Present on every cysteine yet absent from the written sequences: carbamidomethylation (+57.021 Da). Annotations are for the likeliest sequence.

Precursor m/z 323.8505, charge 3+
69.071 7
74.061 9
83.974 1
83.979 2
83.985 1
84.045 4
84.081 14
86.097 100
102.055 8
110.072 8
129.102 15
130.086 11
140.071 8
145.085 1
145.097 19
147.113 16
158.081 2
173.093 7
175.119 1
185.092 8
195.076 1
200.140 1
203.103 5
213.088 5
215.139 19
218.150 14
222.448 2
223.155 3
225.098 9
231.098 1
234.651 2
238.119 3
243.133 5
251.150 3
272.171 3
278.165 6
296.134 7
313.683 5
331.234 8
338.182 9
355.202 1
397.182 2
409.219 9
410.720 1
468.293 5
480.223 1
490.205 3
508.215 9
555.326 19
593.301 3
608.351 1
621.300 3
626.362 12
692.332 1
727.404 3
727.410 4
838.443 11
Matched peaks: y1++ (74.061), imm E-H2O (84.045), imm K-NH3 (84.081), imm L/I (86.097), imm E (102.055), imm H (110.072), y1-H2O (129.102), y1-NH3 (130.086), internal TA-CO (145.097), y1 (147.113), internal TA (173.093), y2-H2O (200.140), internal ET-CO (203.103), internal ET-H2O (213.088), a2 (215.139), y2 (218.150), internal HI-CO (223.155), internal SH (225.098), internal ET (231.098), y4++ (234.651), b2 (243.133), internal HI (251.150), y5++ (278.165), internal ASH (296.134), y6++ (313.683), y3 (331.234), internal SHI (338.182), y7-H2O++ (355.202), internal TASH (397.182), internal ASHI (409.219), y4 (468.293), y5 (555.326), y6-H2O (608.351), b6-H2O (621.300), y6 (626.362), y7 (727.410), y8-H2O (838.443)
Possible sequences:
1) IETASHIAK: 99%
Modified residues: none
Molecular formula: C42H72N12O14
Error: +0.6 ppm
Bonds covered: 7 of 8
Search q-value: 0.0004
Organism: Verticillium dahliae
Residues whose order the peaks leave open: I1-E2

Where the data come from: The specimen is from Verticillium dahliae JR2. Sample details: strain: JR2; material: mycelium; medium: simulated xylem medium; time: 2 days; extract: GFP pull-down eluate. The protease used was trypsin. Instrument | Q Exactive HF. Note that fragments of known charge are reported as if singly charged.